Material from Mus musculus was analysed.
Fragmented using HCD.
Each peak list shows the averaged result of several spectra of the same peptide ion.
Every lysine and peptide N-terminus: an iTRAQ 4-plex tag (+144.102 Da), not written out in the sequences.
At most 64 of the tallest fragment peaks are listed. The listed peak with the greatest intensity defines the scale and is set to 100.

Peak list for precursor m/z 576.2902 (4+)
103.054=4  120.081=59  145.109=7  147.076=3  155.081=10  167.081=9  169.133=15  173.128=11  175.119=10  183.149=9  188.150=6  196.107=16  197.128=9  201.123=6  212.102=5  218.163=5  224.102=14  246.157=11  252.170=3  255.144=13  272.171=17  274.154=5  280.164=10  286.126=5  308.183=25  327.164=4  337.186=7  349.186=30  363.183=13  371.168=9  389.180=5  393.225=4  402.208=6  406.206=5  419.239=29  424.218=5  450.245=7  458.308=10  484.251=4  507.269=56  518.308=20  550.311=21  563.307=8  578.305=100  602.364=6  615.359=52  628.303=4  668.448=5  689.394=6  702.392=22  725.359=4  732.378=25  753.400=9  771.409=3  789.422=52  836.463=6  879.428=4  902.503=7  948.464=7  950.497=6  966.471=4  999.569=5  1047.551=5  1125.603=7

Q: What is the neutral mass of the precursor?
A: Mass (neutral) 2301.132 Da, computed as (m/z − 1.00728) × 4.

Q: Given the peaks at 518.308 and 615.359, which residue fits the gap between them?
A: The gap equals 97.051 and corresponds to proline (P), which has a residue mass of 97.053.

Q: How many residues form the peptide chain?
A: A total of 21 residues.

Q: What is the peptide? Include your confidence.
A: TFGGAPGFSLGS[Phospho]PLSSPVFPR (confidence 98%)

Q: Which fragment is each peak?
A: 120.081 is imm(F) | 145.109 is intact tag | 155.081 is int PG | 169.133 is int PV-CO | 173.128 is int SL-CO | 175.119 is y1 | 197.128 is int PV | 201.123 is int SL | 218.163 is a1 | 246.157 is b1 | 255.144 is y2-NH3 | 272.171 is y2 | 308.183 is y5^2 | 389.180 is int PGFS | 393.225 is b2 | 402.208 is y3-NH3 | 419.239 is y3 | 450.245 is b3 | 507.269 is b4 | 518.308 is y4 | 550.311 is a5 | 563.307 is y11-H3PO4^2 | 578.305 is b5 | 615.359 is y5 | 702.392 is y6 | 732.378 is b7 | 771.409 is y7-H2O | 789.422 is y7 | 902.503 is y8 | 948.464 is b9-H2O | 966.471 is b9 | 999.569 is y9 | 1125.603 is y11-H3PO4

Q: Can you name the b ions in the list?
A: b1, b2, b3, b4, b5, b7 and b9.

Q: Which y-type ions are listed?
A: y1, y2, y3, y4, y5, y6, y7, y8 and y9.

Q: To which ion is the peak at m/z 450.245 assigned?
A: What appears at m/z 450.245 is b3, namely the first 3 residues (TFG), charge 1+.